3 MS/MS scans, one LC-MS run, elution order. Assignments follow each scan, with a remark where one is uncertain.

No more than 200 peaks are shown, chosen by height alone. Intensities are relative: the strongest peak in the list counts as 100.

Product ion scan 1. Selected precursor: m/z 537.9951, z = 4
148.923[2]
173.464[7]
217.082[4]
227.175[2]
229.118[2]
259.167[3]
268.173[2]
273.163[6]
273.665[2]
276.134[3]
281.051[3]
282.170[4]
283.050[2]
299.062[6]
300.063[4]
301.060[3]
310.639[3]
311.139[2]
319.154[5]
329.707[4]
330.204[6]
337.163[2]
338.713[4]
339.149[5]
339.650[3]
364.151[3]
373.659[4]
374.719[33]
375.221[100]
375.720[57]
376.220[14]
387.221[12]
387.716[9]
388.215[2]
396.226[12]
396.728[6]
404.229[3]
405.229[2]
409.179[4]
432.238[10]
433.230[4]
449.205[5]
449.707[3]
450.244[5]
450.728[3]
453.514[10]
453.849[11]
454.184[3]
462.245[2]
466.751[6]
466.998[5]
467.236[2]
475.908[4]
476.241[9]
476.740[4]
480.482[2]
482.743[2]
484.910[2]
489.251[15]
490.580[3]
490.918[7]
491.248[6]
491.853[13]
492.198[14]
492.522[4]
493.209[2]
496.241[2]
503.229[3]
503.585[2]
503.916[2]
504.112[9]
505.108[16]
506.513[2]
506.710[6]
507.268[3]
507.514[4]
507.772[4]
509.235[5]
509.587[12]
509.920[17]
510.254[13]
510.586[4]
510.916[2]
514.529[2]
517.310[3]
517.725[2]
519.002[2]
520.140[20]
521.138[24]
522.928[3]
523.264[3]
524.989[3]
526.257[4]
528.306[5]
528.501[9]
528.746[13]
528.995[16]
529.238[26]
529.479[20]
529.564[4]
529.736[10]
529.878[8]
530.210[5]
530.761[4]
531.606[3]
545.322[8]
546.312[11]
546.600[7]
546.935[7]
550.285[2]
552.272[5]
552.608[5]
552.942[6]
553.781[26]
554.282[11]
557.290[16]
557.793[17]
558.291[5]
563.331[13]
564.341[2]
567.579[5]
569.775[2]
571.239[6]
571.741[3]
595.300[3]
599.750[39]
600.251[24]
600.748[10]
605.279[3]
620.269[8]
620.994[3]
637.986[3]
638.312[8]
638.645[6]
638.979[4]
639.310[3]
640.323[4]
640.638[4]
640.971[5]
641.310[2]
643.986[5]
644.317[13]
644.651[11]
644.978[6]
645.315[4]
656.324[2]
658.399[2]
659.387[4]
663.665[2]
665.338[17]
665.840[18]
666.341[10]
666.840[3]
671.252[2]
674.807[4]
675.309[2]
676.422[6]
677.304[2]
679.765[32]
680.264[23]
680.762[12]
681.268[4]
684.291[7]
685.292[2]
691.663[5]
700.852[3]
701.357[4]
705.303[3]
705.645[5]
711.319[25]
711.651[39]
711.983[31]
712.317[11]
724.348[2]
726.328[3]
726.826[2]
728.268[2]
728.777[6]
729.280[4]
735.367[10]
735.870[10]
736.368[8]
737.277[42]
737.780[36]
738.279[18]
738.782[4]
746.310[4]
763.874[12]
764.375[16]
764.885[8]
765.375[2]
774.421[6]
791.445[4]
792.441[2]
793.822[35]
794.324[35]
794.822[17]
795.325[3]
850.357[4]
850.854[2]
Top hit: unknown

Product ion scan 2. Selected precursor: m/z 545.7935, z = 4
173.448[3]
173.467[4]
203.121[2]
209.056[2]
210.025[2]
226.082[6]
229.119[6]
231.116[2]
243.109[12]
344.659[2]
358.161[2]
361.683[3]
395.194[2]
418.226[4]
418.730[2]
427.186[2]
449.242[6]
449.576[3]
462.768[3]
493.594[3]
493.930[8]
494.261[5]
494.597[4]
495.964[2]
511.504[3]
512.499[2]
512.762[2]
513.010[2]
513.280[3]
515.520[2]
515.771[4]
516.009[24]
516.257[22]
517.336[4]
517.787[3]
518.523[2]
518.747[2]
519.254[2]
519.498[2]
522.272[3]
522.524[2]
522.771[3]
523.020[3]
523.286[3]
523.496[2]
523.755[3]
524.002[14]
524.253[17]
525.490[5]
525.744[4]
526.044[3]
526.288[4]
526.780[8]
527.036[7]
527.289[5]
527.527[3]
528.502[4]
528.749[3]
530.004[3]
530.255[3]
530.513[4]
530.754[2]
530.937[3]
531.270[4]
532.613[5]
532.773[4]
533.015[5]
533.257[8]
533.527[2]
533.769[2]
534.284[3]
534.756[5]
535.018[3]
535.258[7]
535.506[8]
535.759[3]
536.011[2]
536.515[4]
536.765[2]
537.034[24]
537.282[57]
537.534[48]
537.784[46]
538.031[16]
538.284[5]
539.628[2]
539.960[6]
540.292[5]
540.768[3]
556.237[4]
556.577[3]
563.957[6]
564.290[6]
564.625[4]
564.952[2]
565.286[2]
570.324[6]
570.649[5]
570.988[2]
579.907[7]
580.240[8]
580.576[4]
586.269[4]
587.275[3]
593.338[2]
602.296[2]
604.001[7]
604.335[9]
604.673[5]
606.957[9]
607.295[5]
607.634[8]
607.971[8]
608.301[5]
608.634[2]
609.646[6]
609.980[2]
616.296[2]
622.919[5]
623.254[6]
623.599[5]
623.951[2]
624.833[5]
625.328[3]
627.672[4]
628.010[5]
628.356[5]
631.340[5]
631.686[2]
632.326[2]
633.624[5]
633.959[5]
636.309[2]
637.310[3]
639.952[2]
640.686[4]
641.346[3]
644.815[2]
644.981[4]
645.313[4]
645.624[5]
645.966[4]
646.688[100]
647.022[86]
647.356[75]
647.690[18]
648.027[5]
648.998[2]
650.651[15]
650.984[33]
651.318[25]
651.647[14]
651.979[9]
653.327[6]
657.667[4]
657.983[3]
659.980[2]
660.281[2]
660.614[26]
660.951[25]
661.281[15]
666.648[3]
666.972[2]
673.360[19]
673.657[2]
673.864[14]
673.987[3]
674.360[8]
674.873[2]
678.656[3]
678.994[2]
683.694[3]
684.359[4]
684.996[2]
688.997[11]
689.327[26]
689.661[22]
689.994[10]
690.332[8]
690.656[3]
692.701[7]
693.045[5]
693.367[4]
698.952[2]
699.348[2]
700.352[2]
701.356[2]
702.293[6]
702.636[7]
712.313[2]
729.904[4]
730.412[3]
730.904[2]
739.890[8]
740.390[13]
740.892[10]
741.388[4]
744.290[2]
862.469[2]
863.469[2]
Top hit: unknown

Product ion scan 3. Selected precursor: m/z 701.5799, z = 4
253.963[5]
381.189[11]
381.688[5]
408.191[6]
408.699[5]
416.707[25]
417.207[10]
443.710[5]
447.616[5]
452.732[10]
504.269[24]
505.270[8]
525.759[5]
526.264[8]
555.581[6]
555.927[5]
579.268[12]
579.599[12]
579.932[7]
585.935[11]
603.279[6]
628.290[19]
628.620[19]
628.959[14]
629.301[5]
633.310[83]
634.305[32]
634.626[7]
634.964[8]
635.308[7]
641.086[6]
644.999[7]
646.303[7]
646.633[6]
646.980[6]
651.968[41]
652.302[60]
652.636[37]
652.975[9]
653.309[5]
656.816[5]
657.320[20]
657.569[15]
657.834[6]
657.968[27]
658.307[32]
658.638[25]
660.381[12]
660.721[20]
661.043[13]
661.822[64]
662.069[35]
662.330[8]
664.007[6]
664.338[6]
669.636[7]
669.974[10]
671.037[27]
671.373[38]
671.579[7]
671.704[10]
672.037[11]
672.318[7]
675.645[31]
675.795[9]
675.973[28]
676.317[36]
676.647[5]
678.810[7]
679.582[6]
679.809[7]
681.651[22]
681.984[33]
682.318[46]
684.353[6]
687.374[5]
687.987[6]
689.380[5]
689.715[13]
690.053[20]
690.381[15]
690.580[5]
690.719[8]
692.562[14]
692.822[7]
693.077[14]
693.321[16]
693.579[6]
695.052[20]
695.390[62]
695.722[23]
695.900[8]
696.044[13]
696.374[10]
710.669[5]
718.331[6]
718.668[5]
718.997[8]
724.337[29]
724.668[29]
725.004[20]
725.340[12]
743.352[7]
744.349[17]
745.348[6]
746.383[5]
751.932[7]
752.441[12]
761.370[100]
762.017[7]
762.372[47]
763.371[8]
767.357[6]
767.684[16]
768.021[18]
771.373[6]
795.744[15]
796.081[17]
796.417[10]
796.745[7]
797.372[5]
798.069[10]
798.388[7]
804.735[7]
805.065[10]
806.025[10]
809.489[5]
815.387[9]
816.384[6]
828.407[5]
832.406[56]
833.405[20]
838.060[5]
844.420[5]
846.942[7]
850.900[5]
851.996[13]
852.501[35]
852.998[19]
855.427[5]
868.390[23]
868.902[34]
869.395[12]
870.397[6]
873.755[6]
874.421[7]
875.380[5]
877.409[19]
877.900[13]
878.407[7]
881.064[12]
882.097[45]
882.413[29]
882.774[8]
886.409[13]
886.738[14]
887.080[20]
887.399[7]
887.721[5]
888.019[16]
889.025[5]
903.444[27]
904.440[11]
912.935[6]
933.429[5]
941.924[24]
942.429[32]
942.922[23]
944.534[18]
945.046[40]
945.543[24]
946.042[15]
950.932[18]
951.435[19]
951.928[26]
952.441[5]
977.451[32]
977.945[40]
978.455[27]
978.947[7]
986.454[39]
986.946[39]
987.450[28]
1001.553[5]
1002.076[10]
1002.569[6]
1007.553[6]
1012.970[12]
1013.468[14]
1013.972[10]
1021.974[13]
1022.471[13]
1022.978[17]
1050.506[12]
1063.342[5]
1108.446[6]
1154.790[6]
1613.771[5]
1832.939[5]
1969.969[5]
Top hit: unidentified

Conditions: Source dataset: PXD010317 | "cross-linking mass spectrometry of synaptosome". The sample originates from Mus musculus. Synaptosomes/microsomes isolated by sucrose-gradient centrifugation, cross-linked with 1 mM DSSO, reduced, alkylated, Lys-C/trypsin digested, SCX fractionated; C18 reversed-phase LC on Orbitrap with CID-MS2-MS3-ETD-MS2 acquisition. Sample details: run type: fraction series; strain: C57BL/6; material: cerebellum; extract: synaptosome fraction; treatment: DSSO cross-linking; fraction: SCX fraction 19. Digestion was done with trypsin. Acquired on LTQ Orbitrap Elite with CID.